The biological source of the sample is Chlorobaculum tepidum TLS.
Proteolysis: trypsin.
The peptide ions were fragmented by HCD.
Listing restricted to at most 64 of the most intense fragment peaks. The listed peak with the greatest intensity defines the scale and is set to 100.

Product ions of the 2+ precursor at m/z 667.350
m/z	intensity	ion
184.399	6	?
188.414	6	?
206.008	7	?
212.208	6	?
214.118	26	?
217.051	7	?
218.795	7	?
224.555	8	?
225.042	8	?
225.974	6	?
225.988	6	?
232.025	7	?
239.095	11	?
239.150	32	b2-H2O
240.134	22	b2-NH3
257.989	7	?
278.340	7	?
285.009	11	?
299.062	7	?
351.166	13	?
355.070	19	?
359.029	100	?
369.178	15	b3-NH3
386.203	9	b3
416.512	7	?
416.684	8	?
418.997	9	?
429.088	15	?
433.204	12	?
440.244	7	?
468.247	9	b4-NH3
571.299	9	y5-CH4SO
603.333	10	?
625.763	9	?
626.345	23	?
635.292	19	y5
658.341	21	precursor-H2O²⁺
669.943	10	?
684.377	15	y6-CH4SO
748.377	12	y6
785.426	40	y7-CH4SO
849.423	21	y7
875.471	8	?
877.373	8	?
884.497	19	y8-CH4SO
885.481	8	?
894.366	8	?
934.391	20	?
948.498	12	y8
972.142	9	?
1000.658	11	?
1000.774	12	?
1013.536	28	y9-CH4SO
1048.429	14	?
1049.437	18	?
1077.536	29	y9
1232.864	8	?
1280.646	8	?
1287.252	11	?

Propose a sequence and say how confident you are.
1. QKEVTLANQM[Oxidation]R	99%